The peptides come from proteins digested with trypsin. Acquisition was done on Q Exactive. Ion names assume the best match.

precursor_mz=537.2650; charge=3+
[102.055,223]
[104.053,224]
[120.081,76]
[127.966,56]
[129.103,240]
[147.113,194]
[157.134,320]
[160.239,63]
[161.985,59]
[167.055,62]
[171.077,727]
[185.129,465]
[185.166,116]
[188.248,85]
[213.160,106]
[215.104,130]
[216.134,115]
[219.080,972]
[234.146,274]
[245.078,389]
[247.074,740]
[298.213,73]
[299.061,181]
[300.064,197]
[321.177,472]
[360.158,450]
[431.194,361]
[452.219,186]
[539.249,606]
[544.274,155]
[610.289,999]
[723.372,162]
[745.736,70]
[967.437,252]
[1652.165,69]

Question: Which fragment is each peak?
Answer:
147.113 y1 +K
234.146 y2 +S
321.177 y3 +S
452.219 y4 +M
539.249 y5 +S
610.289 y6 +A
723.372 y7 +L
967.437 y9 +DE
247.074 b2 +DM
360.158 b3 +L
431.194 b4 +A
544.274 b5 +L
129.103 y1-H2O
216.134 y2-H2O
219.080 a2
157.134 int(LA-CO)
185.129 int(LA)
185.166 int(LV-CO)
213.160 int(LV)
215.104 int(VD)
245.078 int(DE)
298.213 int(LAL)
102.055 immonium E
104.053 immonium M

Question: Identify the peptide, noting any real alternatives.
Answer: DMLALVDELASMSSK
Confidence: secure

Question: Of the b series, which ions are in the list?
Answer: b2, b3, b4 and b5.